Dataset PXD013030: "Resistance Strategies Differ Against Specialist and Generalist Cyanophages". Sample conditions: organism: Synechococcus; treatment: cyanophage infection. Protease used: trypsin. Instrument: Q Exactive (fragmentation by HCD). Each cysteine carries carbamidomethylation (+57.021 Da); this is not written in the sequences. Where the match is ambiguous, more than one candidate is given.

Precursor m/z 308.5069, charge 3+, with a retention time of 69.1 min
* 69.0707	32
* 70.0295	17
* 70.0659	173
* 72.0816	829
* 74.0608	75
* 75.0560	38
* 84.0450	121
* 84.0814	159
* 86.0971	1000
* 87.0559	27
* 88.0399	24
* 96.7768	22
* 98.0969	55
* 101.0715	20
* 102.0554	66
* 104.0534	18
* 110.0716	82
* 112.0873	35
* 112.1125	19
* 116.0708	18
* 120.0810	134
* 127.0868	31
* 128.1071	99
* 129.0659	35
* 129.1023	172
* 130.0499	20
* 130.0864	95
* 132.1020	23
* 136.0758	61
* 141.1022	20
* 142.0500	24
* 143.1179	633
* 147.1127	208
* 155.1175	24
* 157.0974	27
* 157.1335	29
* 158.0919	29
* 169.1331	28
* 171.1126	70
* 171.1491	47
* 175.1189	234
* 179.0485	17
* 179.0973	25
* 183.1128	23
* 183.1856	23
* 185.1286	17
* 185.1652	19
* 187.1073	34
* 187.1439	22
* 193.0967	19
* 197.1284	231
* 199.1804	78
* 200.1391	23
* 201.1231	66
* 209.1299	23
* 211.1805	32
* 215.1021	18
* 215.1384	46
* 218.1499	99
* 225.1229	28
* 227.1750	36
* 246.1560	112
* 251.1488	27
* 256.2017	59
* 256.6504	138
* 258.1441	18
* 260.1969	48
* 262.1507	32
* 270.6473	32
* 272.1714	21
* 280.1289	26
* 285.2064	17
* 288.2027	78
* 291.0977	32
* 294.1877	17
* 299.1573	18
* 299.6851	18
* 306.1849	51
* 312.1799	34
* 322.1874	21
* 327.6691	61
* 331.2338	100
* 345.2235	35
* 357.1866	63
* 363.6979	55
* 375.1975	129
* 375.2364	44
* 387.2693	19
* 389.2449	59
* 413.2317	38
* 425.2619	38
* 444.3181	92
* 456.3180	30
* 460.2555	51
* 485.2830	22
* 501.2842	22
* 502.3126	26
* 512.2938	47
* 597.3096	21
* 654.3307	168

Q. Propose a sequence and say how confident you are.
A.
#1 VGLGGDLHR, probability 99%

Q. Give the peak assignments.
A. {"72.0816": "V immonium", "86.0971": "L/I immonium", "88.0399": "D immonium", "110.0716": "H immonium", "112.0873": "R-NH3 immonium", "129.1023": "a2", "157.0974": "b2", "158.0919": "y1-NH3", "175.1189": "y1", "270.6473": "y4++", "299.1573": "y5++", "312.1799": "y2", "327.6691": "y6++", "375.1975": "b8++", "425.2619": "y3", "597.3096": "y5", "654.3307": "y6"}